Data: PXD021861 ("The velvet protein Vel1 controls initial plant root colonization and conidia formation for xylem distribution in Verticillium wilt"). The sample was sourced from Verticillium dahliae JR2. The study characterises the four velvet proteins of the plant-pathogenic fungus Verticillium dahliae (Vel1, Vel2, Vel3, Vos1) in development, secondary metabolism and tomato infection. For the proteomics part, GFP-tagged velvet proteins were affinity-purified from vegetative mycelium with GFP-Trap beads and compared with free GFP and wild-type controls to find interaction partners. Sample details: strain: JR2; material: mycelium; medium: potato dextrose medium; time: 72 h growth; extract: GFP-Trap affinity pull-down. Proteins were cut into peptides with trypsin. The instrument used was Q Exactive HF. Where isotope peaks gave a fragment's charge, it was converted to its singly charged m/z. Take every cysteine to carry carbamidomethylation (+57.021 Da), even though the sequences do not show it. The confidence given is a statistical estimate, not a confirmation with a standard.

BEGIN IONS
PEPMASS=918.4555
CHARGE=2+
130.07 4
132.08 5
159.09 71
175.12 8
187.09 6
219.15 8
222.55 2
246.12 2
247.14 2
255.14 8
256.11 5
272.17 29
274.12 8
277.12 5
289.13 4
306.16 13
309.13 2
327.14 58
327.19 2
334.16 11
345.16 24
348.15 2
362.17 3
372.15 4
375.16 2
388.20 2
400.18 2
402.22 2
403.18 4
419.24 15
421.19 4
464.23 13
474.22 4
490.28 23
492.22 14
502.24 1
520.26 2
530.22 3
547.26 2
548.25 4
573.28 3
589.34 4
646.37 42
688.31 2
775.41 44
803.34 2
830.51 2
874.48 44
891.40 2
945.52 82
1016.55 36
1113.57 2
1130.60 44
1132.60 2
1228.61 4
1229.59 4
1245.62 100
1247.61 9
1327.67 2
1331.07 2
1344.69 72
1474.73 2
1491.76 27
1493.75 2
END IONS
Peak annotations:
175.12	y1 +R
272.17	y2 +P
419.24	y3 +F
490.28	y4 +A
589.34	y5 +V
646.37	y6 +G
775.41	y7 +E
874.48	y8 +V
945.52	y9 +A
1016.55	y10 +A
1130.60	y11 +N
1245.62	y12 +D
1344.69	y13 +V
1491.76	y14 +F
345.16	b3 +ASW
492.22	b4 +F
891.40	b8
255.14	y2-NH3
402.22	y3-NH3
1113.57	y11-NH3
1228.61	y12-NH3
1327.67	y13-NH3
1474.73	y14-NH3
327.14	b3-H2O
474.22	b4-H2O
573.28	b5-H2O
688.31	b6-H2O
464.23	a4
219.15	internal FV-CO
246.12	internal SW-CO
247.14	internal FV
256.11	internal SW-H2O
274.12	internal SW
306.16	internal WF-CO
334.16	internal WF
362.17	internal FVD
372.15	internal DNAA
400.18	internal VDNA
403.18	internal SWF-H2O
421.19	internal SWF
520.26	internal SWFV
548.25	internal WFVD
159.09	imm W
Peptide: ASWFVDNAAVEGVAFPR
Posterior probability: 0.99
Mods: none; Bond coverage: 14 of 16; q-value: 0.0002; Source protein: 6-phosphogluconolactonase (BJF96_g4411, A0A2J8CYH1); Location: 240-256; Protein's organism: Verticillium dahliae; Residues the ladder does not order: A1-W3